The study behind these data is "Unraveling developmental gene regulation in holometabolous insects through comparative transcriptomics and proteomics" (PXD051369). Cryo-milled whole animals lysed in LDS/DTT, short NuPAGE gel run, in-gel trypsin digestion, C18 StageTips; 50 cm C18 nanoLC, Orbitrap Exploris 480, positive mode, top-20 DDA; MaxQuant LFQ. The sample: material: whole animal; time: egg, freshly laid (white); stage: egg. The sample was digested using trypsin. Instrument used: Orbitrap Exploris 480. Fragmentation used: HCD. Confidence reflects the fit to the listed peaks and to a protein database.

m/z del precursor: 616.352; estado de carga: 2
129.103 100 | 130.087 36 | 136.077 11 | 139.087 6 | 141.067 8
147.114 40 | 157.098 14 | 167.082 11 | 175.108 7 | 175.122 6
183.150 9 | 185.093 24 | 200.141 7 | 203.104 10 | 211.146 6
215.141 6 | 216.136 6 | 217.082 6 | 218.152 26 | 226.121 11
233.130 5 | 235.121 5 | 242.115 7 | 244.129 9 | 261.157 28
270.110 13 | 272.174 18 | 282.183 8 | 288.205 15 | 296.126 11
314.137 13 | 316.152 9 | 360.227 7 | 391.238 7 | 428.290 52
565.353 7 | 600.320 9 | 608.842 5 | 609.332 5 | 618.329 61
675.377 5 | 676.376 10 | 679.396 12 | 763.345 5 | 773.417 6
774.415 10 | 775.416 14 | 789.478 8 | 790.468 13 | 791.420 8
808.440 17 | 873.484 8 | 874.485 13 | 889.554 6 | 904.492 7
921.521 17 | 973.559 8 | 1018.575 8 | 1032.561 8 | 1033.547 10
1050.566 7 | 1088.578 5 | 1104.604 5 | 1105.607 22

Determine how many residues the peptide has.
Peptide length = 11 residues.

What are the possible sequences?
KSEVITN[Deamidated]VVNK
P(correct): 0.95

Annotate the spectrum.
147.114 -> y1; 261.157 -> y2; 360.227 -> y3; 675.377 -> y6; 216.136 -> b2; 773.417 -> b7; 129.103 -> y1-H2O; 130.087 -> y1-NH3; 244.129 -> y2-NH3

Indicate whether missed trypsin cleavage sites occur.
1, C-terminal to K1.

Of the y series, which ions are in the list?
y1, y2, y3 and y6.

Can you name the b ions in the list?
b2 and b7.